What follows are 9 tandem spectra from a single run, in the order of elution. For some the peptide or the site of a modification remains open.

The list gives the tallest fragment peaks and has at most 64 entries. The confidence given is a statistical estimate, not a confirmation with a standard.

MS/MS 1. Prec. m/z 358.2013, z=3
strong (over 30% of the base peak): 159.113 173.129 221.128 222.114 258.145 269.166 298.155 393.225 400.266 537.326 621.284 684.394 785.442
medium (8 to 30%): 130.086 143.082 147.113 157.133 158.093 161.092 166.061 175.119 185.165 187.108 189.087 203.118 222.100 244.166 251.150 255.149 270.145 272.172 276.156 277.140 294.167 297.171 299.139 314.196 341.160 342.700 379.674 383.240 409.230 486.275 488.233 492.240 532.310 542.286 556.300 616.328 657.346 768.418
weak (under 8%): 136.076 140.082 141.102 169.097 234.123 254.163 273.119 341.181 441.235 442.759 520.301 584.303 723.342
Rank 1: TSVTFHRPK (very strong)
Order not fixed by the main ion series: none
Labelled peaks:
ion	m/z
y1-17	130.086
y1	147.113
a2	161.092
b2	189.087
y2	244.166
y4^2+	269.166
b3-18	270.145
y5^2+	342.700
y3-17	383.240
y6^2+	393.225
y3	400.266
int(FHR)	441.235
y7^2+	442.759
y8^2+	486.275
y4-17	520.301
y4	537.326
int(TFHR)	542.286
y5	684.394
y6-17	768.418
y6	785.442

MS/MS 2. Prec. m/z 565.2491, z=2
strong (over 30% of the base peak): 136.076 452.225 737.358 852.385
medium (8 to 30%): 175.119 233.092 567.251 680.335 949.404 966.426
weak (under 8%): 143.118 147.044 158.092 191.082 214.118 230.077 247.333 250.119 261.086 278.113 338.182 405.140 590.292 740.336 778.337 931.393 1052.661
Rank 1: YNDGLDNYR (very strong)
Order not fixed by the main ion series: none
Labelled peaks:
ion	m/z
imm. Y	136.076
y1-17	158.092
y1	175.119
int(ND)	230.077
a2	250.119
b2-17	261.086
b2	278.113
y2	338.182
y3	452.225
y4	567.251
y5	680.335
y6	737.358
y7	852.385
y8-17	949.404
y8	966.426

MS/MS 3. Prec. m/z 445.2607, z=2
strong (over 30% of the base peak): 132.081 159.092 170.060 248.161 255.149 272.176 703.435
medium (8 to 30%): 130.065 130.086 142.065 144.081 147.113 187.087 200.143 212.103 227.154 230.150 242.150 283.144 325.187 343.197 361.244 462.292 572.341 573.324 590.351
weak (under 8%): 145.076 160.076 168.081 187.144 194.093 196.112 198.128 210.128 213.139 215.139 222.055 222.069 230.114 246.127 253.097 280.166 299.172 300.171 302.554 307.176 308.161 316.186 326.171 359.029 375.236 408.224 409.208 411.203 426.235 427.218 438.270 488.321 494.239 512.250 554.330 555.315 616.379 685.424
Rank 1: WLQTITK (very strong)
Order not fixed by the main ion series: none
Labelled peaks:
ion	m/z
y1-17	130.086
y1	147.113
imm. W	159.092
int(TI-28)	187.144
int(QT-18)	212.103
int(TI)	215.139
int(QT)	230.114
y2-18	230.150
int(LQ)	242.150
y2	248.161
a2	272.176
b2	300.171
int(TIT)	316.186
int(LQT-18)	325.187
int(LQT)	343.197
y3	361.244
b3-17	411.203
y4	462.292
b4-17	512.250
y5-18	572.341
y5-17	573.324
y5	590.351
y6-18	685.424
y6	703.435

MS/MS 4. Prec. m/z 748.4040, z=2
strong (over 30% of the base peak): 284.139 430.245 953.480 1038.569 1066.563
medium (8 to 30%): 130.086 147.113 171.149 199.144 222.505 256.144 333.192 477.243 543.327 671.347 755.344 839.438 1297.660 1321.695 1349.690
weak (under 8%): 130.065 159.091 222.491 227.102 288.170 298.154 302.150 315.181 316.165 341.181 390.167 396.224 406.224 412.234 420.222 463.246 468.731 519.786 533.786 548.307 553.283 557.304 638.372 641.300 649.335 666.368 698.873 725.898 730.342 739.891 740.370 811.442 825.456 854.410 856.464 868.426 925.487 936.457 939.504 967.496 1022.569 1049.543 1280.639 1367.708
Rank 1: VVSDRNPANLPWK (very strong)
Order not fixed by the main ion series: S3-D4, P7-A8
Labelled peaks:
ion	m/z
y1-17	130.086
y1	147.113
imm. W	159.091
a2	171.149
b2	199.144
int(PW-28)	256.144
int(PW)	284.139
y2-18	315.181
y2-17	316.165
y2	333.192
int(PANL)	396.224
y3-18	412.234
b8^2+	420.222
y3	430.245
b9-17^2+	468.731
b9^2+	477.243
b10^2+	533.786
y4	543.327
y9^2+	548.307
b5	557.304
y11^2+	649.335
b6	671.347
y12^2+	698.873
parent-17^2+	739.891
a8	811.442
y7	825.456
b8	839.438
a9	925.487
b9-17	936.457
y8	939.504
b9	953.480
a10	1038.569
b10-17	1049.543
b10	1066.563
y11-17	1280.639
y11	1297.660
a12	1321.695
b12	1349.690

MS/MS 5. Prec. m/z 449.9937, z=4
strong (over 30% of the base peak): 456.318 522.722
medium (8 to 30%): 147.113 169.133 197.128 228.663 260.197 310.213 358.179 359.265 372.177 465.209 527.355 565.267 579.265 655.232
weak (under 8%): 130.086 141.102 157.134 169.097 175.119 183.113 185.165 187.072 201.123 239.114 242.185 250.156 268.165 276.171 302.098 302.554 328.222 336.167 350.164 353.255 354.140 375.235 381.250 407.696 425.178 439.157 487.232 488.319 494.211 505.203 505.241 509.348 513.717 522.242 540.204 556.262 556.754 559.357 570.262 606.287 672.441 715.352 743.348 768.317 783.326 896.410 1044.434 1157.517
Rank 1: GGFKDTHADDLLAPVLK (very strong)
Order not fixed by the main ion series: G1-D5
Labelled peaks:
ion	m/z
y1-17	130.086
int(AP-28)	141.102
y1	147.113
int(AP)	169.097
int(PV-28)	169.133
int(AD)	187.072
int(PV)	197.128
y4^2+	228.663
int(TH)	239.114
y2-18	242.185
y2	260.197
int(APV)	268.165
int(FK)	276.171
int(ADD)	302.098
int(PVL)	310.213
int(DTH)	354.140
y3	359.265
b7^2+	372.177
int(LAPV)	381.250
b8^2+	407.696
int(DTHA)	425.178
int(HADD)	439.157
y4	456.318
b9^2+	465.209
b5-18	487.232
b5	505.241
b10-18^2+	513.717
b10^2+	522.722
y5	527.355
b11-18^2+	570.262
b11^2+	579.265
b6	606.287
a7	715.352
b7	743.348
b10	1044.434
b11	1157.517

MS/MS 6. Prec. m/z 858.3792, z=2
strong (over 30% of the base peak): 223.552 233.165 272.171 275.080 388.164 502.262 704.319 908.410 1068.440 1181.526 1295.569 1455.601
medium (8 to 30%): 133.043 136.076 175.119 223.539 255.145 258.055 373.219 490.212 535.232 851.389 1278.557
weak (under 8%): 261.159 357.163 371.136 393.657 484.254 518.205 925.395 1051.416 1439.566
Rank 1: FIC[Carbamidomethyl]NLC[Carbamidomethyl]GFSDETPR (very strong)
Order not fixed by the main ion series: F1-I2, S9-D10
Labelled peaks:
ion	m/z
imm. C(cam)	133.043
y1	175.119
a2	233.165
y2-17	255.145
b2	261.159
y2	272.171
int(C[Carbamidomethyl]N)	275.080
y3	373.219
int(IC[Carbamidomethyl]N)	388.164
y4-18	484.254
y4	502.262
b4-17	518.205
b4	535.232
y6	704.319
y7	851.389
y8	908.410
y9-17	1051.416
y9	1068.440
y10	1181.526
y11	1295.569
y12	1455.601

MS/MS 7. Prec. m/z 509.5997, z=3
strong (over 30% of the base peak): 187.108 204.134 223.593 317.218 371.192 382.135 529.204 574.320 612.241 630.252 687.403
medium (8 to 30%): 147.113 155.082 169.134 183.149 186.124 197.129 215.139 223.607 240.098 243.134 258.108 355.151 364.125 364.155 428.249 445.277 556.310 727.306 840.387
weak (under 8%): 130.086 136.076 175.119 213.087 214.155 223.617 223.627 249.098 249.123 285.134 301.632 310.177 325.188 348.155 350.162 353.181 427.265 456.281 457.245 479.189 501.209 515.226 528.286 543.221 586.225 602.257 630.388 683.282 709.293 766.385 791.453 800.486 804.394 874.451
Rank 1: DEHFTPLLEQIGK (very strong)
Order not fixed by the main ion series: D1-H3
Labelled peaks:
ion	m/z
y1-17	130.086
y1	147.113
y2-18	186.124
y2-17	187.108
y2	204.134
int(LE-28)	215.139
int(EQ-18)	240.098
int(LE)	243.134
int(FT)	249.123
int(EQ)	258.108
int(HF)	285.134
y3	317.218
int(LEQ-18)	353.181
b6-18^2+	355.151
b3-18	364.125
b6^2+	364.155
int(LEQ)	371.192
b3	382.135
y4-18	427.265
y4-17	428.249
y4	445.277
a4	501.209
int(EHFT)	515.226
b4	529.204
y5-18	556.310
y5	574.320
a5	602.257
b5-18	612.241
b5	630.252
y6	687.403
b6-18	709.293
b6	727.306
y7	800.486
b7	840.387

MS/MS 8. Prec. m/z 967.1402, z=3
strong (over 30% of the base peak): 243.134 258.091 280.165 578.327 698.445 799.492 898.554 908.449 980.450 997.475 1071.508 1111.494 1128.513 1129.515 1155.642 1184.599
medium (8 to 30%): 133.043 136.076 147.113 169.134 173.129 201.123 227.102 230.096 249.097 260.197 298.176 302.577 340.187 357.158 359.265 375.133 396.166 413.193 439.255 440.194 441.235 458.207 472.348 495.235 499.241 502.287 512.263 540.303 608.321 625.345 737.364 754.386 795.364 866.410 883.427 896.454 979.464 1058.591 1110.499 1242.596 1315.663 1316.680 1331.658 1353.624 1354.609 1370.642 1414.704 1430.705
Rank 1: QHFVLEENMLEVDC[Carbamidomethyl]PC[Carbamidomethyl]VTPEIVLK (very strong)
Order not fixed by the main ion series: Q1-F3, L10-E11, P19-E20
Labelled peaks:
ion	m/z
imm. C(cam)	133.043
y1	147.113
int(VT-28)	173.129
int(VT)	201.123
int(PE)	227.102
int(C[Carbamidomethyl]P-28)	230.096
int(LE)	243.134
b2-17	249.097
int(C[Carbamidomethyl]P)	258.091
y2	260.197
int(VTP-18)	280.165
int(VTP)	298.176
int(PEI)	340.187
int(PC[Carbamidomethyl]V)	357.158
y3	359.265
int(ENM)	375.133
b3-17	396.166
b3	413.193
int(PEIV)	439.255
int(TPEI)	441.235
int(PC[Carbamidomethyl]VT)	458.207
y4	472.348
b4-17	495.235
b8^2+	499.241
b4	512.263
y10^2+	578.327
b5-17	608.321
b5	625.345
y6	698.445
b6-17	737.364
b6	754.386
y7	799.492
b7-17	866.410
b7	883.427
y8	898.554
b8-18	979.464
b8-17	980.450
b8	997.475
y9	1058.591
b9-18	1110.499
b9-17	1111.494
b9	1128.513
y19-17^2+	1129.515
y10	1155.642
y11	1315.663
b11-17	1353.624
b11	1370.642
y12	1430.705

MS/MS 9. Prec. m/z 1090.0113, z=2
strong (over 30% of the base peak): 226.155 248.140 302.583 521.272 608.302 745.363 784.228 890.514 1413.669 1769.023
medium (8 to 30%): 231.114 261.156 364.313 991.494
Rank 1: QFSLSDAEYFVFHSPYNK (weak); alternatively QFSISDAEYFVFHSPYNK (very weak)
Leucine and isoleucine cannot be told apart here.
Labelled peaks (best match):
ion	m/z
a2	248.140
y2	261.156
y4	521.272
y5	608.302
y6	745.363
y8	991.494

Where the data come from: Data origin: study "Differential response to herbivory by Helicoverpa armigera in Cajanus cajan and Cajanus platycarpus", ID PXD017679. Sample source (organism): Cajanus cajan. Conditions of this sample: material: leaf. The sample was digested using trypsin. Spectra from Q Exactive HF.